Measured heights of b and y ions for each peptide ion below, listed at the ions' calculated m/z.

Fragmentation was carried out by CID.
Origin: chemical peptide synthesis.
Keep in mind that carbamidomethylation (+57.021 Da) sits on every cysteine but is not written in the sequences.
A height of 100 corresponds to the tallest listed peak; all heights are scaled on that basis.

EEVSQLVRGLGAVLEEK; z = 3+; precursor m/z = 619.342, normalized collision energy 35
203.10 : 1 y3++
259.09 : 3 b2
276.16 : 4 y2
309.18 : 2 y5++
344.70 : 1 y6++
358.16 : 1 b3
373.21 : 3 y7++
405.20 : 15 y3
429.75 : 2 y8++
445.19 : 1 b4
458.26 : 1 y9++
471.26 : 3 b8++
518.28 : 24 y4
536.31 : 41 y10++
556.31 : 14 b10++
573.25 : 1 b5
584.82 : 4 b11++
585.85 : 17 y11++
642.39 : 31 y12++
669.87 : 8 b13++
686.34 : 1 b6
688.39 : 16 y6
706.42 : 11 y13++
726.41 : 10 b14++
745.41 : 100 y7
749.93 : 42 y14++
785.40 : 1 b7
790.94 : 3 b15++
799.47 : 20 y15++
855.46 : 2 b16++
858.49 : 2 y8
863.99 : 1 y16++
915.51 : 8 y9
941.51 : 1 b8
998.53 : 1 b9
1111.61 : 1 b10

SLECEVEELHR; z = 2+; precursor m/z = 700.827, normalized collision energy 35
201.12 : 2 b2
312.18 : 32 y2
330.17 : 8 b3
342.18 : 1 y5++
425.26 : 31 y3
456.23 : 1 y7++
490.20 : 6 b4
536.25 : 38 y8++
554.30 : 49 y4
600.77 : 78 y9++
613.77 : 1 b10++
619.24 : 12 b5
657.31 : 12 y10++
683.35 : 100 y5
718.31 : 7 b6
782.42 : 60 y6
847.35 : 7 b7
911.46 : 38 y7
976.39 : 10 b8
1071.49 : 46 y8
1089.48 : 8 b9
1200.53 : 20 y9
1226.54 : 24 b10
1313.62 : 1 y10

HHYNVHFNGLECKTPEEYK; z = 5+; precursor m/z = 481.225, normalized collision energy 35
138.07 : 1 b2++
146.73 : 1 b3+++
147.11 : 1 y1
217.77 : 1 b5+++
219.60 : 1 b3++
220.11 : 1 y3++
263.46 : 1 b6+++
275.13 : 3 b2
276.62 : 1 b4++
310.18 : 14 y2
312.48 : 1 b7+++
326.15 : 1 b5++
333.16 : 6 y5++
350.49 : 7 b8+++
352.17 : 3 y8+++
369.50 : 15 b9+++
383.68 : 6 y6++
394.68 : 7 b6++
395.18 : 7 y9+++
407.20 : 3 b10+++
432.88 : 5 y10+++
438.19 : 4 b3
439.22 : 6 y3
447.73 : 6 y7++
450.21 : 6 b11+++
451.88 : 4 y11+++
468.22 : 3 b7++
525.24 : 5 b8++
527.75 : 54 y8++
546.25 : 4 b13+++
552.23 : 2 b4
553.75 : 100 b9++
568.26 : 4 y4
584.61 : 13 y14+++
592.27 : 31 y9++
610.29 : 32 b10++
612.29 : 3 b15+++
617.63 : 2 y15+++
651.30 : 3 b5
655.64 : 10 y16+++
665.31 : 11 y5
674.81 : 4 b11++
677.32 : 4 y11++
698.31 : 1 b17+++
734.34 : 1 y12++
752.67 : 1 b18+++
754.83 : 3 b12++
755.68 : 4 y18+++
766.36 : 3 y6
788.36 : 1 b6
807.88 : 1 y13++
818.88 : 1 b13++
869.40 : 1 b14++
876.41 : 1 y14++
894.46 : 1 y7
925.94 : 1 y15++
935.43 : 1 b7
1054.49 : 1 y8

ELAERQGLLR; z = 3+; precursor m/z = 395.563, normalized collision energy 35
175.12 : 8 y1
201.15 : 10 y3++
229.66 : 4 y4++
243.13 : 6 b2
288.20 : 32 y2
293.69 : 3 y5++
300.16 : 1 b5++
314.17 : 1 b3
364.19 : 2 b6++
371.74 : 100 y6++
401.29 : 13 y3
436.26 : 40 y7++
443.21 : 2 b4
449.24 : 1 b8++
458.31 : 36 y4
471.78 : 81 y8++
505.79 : 1 b9++
528.32 : 3 y9++
586.37 : 5 y5
599.31 : 1 b5
727.37 : 1 b6

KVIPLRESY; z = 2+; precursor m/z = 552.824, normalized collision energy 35
182.08 : 1 y1
219.66 : 1 b4++
228.17 : 4 b2
269.11 : 1 y2
276.20 : 1 b5++
277.63 : 1 y4++
334.17 : 1 y5++
341.25 : 19 b3
354.25 : 1 b6++
382.70 : 5 y6++
398.16 : 1 y3
418.77 : 3 b7++
438.31 : 1 b4
439.24 : 7 y7++
462.29 : 12 b8++
488.78 : 1 y8++
554.26 : 1 y4
667.34 : 2 y5
707.49 : 1 b6
764.39 : 100 y6
836.54 : 1 b7
877.48 : 46 y7
923.57 : 1 b8
976.55 : 26 y8

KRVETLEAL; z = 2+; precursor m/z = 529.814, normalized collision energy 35
203.14 : 13 y2
257.16 : 1 b4++
285.20 : 3 b2
332.18 : 3 y3
364.23 : 4 b6++
384.27 : 2 b3
428.75 : 47 b7++
445.27 : 2 y4
464.27 : 100 b8++
513.31 : 12 b4
546.31 : 2 y5
614.36 : 3 b5
675.36 : 1 y6
727.45 : 19 b6
774.42 : 1 y7
856.49 : 38 b7
927.53 : 7 b8
930.53 : 3 y8

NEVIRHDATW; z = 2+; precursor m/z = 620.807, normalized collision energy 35
205.10 : 10 y1
244.09 : 17 b2
306.14 : 23 y2
315.14 : 2 y5++
343.16 : 27 b3
375.21 : 2 b6++
377.18 : 2 y3
393.19 : 1 y6++
432.72 : 23 b7++
456.25 : 3 b4
468.24 : 43 b8++
492.21 : 4 y4
499.26 : 29 y8++
518.76 : 100 b9++
563.79 : 7 y9++
612.35 : 74 b5
629.27 : 5 y5
749.41 : 15 b6
785.37 : 29 y6
864.43 : 25 b7
898.45 : 34 y7
935.47 : 32 b8
997.52 : 19 y8
1036.52 : 7 b9
1126.56 : 1 y9

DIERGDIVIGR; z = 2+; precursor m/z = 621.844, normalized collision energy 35
175.12 : 1 y1
229.12 : 1 b2
232.14 : 3 y2
279.19 : 1 y5++
286.15 : 1 b5++
345.22 : 5 y3
358.16 : 1 b3
365.22 : 1 y7++
400.20 : 1 b7++
443.27 : 30 y8++
444.29 : 8 y4
449.74 : 1 b8++
506.28 : 1 b9++
507.79 : 6 y9++
514.26 : 5 b4
534.79 : 1 b10++
557.38 : 54 y5
564.33 : 100 y10++
571.28 : 6 b5
672.40 : 3 y6
686.31 : 40 b6
729.43 : 17 y7
799.39 : 5 b7
885.53 : 1 y8
898.46 : 14 b8
1011.55 : 9 b9
1014.57 : 1 y9
1068.57 : 7 b10

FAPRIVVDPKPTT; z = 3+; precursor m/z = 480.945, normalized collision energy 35
219.11 : 22 b2
221.11 : 1 y2
223.63 : 1 y4++
236.64 : 1 b4++
272.16 : 7 y5++
293.18 : 1 b5++
316.17 : 1 b3
318.17 : 2 y3
329.67 : 4 y6++
342.71 : 10 b6++
379.21 : 4 y7++
392.25 : 10 b7++
428.74 : 1 y8++
446.26 : 1 y4
449.76 : 17 b8++
472.27 : 1 b4
498.29 : 1 b9++
543.31 : 35 y5
562.33 : 1 b10++
563.33 : 1 y10++
585.35 : 1 b5
611.86 : 100 y11++
647.38 : 4 y12++
658.34 : 9 y6
661.39 : 10 b12++
684.42 : 8 b6
757.41 : 6 y7
783.49 : 4 b7
856.48 : 1 y8
898.51 : 3 b8
969.56 : 1 y9
995.57 : 1 b9
1123.66 : 1 b10

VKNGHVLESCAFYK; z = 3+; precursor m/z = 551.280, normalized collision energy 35
200.12 : 1 b4++
228.17 : 4 b2
229.13 : 1 y3++
268.65 : 4 b5++
310.18 : 5 y2
318.18 : 13 b6++
342.21 : 2 b3
344.66 : 2 y5++
374.73 : 19 b7++
388.18 : 2 y6++
399.24 : 1 b4
439.25 : 12 b8++
457.24 : 4 y3
482.76 : 11 b9++
509.24 : 7 y8++
528.28 : 6 y4
536.29 : 20 b5
598.30 : 3 b11++
627.30 : 10 y10++
635.36 : 9 b6
655.81 : 5 y11++
671.83 : 9 b12++
688.31 : 10 y5
712.84 : 100 y12++
748.45 : 2 b7
753.36 : 8 b13++
775.34 : 22 y6
776.88 : 20 y13++
877.49 : 2 b8
904.39 : 33 y7
964.52 : 1 b9
1017.47 : 16 y8
1116.54 : 4 y9
1124.55 : 1 b10
1195.59 : 1 b11
1310.62 : 1 y11
1342.66 : 1 b12